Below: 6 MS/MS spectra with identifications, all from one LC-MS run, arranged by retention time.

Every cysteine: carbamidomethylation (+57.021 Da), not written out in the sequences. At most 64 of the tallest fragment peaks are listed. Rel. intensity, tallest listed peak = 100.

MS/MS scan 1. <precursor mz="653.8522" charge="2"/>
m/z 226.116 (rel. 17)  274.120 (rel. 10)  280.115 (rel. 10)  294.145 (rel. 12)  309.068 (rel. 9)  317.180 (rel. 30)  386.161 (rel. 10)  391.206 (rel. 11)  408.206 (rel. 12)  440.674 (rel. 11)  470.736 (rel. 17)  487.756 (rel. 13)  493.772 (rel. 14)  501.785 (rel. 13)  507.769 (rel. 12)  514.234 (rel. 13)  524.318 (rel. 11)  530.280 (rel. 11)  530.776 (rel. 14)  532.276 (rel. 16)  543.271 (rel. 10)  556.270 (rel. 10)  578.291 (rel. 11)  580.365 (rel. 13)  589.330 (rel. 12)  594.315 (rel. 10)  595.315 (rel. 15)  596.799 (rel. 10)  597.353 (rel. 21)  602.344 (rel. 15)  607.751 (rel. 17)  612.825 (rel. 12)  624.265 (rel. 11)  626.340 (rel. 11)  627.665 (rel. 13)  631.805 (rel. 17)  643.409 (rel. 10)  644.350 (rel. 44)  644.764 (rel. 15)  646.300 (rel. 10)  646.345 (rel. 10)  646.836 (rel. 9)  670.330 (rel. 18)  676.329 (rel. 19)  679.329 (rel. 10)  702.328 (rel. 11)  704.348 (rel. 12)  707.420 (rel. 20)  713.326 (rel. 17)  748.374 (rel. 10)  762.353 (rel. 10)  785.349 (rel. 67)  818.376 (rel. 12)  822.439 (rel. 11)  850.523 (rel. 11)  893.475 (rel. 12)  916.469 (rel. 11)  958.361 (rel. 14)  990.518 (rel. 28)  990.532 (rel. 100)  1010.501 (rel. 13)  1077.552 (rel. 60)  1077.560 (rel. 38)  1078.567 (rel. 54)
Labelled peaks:
y(6) 707.420
y(7) 822.439
y(8) 893.475
y(9) 990.532
y(10) 1077.560
b(3) 317.180
y(10)-H2O++ 530.280
y(10)-NH3++ 530.776
Best candidate: TKSPADGKFDLK (0.90)

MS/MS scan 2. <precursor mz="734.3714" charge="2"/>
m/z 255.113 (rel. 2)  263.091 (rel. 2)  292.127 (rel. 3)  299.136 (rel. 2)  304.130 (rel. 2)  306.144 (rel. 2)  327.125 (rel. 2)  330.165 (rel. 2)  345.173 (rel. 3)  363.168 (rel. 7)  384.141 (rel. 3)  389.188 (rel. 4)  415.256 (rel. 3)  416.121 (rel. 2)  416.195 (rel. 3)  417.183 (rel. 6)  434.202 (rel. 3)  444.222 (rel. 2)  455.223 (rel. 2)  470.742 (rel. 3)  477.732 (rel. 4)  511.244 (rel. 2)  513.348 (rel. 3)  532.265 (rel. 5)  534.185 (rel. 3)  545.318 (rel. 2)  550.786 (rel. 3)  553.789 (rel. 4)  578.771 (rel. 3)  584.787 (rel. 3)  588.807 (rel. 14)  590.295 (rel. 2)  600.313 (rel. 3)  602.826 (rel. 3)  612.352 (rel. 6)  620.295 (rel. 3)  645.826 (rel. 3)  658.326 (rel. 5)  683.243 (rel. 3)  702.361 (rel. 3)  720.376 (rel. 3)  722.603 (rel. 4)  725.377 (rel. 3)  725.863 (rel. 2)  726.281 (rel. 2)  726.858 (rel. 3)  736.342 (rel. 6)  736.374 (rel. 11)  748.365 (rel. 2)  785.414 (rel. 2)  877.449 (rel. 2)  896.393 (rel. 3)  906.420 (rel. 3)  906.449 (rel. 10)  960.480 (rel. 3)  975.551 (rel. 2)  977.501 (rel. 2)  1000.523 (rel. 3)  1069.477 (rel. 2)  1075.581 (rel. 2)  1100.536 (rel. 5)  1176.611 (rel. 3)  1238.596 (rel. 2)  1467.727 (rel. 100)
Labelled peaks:
y(7) 720.376
y(9) 906.449
y(12) 1176.611
y(12)++ 588.807
b(2) 292.127
b(3) 363.168
b(4) 434.202
b(7) 748.365
b(9) 906.420
y(7)-H2O 702.361
b(4)-H2O 416.195
b(4)-NH3 417.183
precursor-NH3++ 725.863
precursor 1467.727
Best candidate: YQAAKDAGTLGNMK (0.90)

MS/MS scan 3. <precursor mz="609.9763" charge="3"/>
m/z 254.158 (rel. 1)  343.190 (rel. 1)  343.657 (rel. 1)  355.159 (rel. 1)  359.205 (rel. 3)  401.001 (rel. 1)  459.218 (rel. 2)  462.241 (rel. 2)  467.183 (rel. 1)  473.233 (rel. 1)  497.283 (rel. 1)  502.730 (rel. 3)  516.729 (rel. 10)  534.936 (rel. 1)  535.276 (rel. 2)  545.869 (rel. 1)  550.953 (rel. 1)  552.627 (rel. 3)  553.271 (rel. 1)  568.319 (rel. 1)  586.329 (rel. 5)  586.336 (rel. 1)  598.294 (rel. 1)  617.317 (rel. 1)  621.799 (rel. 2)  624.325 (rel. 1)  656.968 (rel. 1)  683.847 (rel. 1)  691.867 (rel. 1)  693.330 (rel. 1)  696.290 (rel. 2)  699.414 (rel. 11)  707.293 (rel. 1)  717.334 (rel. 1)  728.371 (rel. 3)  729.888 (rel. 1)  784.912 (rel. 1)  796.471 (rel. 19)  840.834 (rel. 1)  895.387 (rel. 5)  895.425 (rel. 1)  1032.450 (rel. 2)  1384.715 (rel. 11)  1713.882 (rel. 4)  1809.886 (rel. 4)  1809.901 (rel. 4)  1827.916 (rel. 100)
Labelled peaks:
y(3) 359.205
y(5) 586.329
y(6) 699.414
y(7) 796.471
y(12)++ 624.325
y(13) 1384.715
y(14)++ 728.371
y(15)++ 784.912
y(16)+++ 552.627
b(7) 696.290
b(10) 895.387
b(11) 1032.450
b(11)++ 516.729
b(13)++ 621.799
y(5)-H2O 568.319
y(13)-H2O++ 683.847
b(4)-H2O 355.159
precursor 1827.916
Best candidate: DGSIAHDAAGHPLINPSR (0.99)

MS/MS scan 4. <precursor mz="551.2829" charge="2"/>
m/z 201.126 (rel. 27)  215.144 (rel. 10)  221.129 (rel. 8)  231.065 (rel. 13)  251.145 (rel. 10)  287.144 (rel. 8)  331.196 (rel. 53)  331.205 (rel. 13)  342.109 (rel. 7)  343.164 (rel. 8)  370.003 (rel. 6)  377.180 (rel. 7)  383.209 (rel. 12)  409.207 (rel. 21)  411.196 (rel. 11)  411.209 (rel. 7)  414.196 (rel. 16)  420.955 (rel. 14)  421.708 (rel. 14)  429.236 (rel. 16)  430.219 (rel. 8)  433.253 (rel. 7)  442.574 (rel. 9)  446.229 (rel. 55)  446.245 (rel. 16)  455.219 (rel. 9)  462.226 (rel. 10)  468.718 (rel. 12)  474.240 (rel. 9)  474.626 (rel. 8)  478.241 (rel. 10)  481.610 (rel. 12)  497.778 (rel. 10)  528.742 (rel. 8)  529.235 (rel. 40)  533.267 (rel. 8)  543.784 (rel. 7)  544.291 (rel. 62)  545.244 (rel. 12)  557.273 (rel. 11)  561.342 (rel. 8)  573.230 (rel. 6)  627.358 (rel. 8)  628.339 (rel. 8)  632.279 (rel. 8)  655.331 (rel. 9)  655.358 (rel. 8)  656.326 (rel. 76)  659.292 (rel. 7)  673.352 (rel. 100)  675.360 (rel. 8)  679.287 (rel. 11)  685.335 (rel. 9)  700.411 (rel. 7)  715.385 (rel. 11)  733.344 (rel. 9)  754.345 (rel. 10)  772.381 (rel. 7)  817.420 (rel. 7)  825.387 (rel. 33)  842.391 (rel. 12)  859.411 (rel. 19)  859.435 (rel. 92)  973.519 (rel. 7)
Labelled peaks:
y(3) 331.196
y(4) 446.229
y(6) 673.352
y(7) 859.435
y(7)++ 430.219
b(4) 557.273
y(6)-H2O 655.331
y(6)-NH3 656.326
y(7)-NH3 842.391
y(7)-NH3++ 421.708
y(8)-NH3++ 478.241
b(3)-H2O 411.209
b(6)-NH3 754.345
QVD internal 343.164
Best candidate: ELWQVDPSK (0.99)

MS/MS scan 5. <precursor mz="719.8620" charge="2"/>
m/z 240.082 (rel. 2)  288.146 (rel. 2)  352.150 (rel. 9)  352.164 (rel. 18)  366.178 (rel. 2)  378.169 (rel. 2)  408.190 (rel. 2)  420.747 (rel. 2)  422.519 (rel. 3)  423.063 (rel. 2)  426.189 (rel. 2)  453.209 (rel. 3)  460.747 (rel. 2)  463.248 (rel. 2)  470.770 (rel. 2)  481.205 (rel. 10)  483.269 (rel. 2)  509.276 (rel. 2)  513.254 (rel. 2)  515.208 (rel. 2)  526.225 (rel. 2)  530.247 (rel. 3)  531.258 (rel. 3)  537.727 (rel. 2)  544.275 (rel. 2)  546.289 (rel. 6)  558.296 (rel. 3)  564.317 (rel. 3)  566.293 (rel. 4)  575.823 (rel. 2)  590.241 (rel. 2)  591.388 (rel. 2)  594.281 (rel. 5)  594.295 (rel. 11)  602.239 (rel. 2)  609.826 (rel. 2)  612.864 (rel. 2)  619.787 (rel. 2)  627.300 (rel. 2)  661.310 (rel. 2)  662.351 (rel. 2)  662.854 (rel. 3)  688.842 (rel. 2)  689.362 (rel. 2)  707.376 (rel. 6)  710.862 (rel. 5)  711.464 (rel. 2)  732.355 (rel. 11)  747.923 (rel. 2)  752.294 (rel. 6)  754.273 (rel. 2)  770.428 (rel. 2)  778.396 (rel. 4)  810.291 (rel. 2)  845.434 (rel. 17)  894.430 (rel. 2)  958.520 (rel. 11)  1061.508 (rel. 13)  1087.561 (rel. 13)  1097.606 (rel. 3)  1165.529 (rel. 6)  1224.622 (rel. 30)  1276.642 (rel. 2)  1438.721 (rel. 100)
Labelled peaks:
y(4) 546.289
y(5) 661.310
y(6) 732.355
y(7) 845.434
y(8) 958.520
y(9) 1087.561
y(9)++ 544.275
y(10) 1224.622
y(11)++ 662.351
b(3) 352.164
b(4) 481.205
b(5) 594.295
b(6) 707.376
b(7) 778.396
b(6)-H2O 689.362
a(4) 453.209
a(5) 566.293
precursor-H2O++ 710.862
precursor 1438.721
VHE internal 366.178
y(11)++ M+1 662.854
Best candidate: DVHEILADEELR (0.99)

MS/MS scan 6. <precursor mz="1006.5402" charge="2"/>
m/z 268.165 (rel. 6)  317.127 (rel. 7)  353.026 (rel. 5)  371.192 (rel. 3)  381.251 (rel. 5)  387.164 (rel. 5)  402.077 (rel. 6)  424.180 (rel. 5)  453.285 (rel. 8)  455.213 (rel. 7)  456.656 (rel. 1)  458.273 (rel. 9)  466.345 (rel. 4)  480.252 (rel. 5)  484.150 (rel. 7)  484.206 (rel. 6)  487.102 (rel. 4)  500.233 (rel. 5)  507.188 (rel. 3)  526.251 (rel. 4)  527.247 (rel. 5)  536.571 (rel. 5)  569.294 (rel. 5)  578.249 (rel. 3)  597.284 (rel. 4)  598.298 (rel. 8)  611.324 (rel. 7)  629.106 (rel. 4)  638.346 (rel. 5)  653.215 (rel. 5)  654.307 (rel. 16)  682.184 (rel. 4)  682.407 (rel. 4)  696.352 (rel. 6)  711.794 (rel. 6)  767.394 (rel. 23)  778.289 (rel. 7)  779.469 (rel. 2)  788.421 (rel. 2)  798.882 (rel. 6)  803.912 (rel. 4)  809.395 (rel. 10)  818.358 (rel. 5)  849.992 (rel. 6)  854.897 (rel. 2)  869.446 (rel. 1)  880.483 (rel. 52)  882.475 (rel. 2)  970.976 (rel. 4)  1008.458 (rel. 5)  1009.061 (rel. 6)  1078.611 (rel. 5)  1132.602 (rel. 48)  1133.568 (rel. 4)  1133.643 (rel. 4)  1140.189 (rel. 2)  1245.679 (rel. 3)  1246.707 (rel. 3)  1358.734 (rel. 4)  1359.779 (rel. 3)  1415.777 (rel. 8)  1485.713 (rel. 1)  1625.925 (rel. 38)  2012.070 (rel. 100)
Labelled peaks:
y(4) 458.273
y(10) 1132.602
y(11) 1245.679
y(13) 1415.777
y(15) 1625.925
b(5) 484.206
b(6) 597.284
b(7) 654.307
b(8) 767.394
b(9) 880.483
a(6) 569.294
precursor 2012.070
PIG internal 268.165
PIGL internal 381.251
Best candidate: AEDAPIGLIPVDSLYSPVR (0.90)

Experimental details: organism=Brucella abortus. The sample: material: cell lysate; extract: Strep-tag affinity pull-down of MpcA (MagStrep XT beads). Proteins were cut into peptides with trypsin. The mass spectrometer was timsTOF Pro.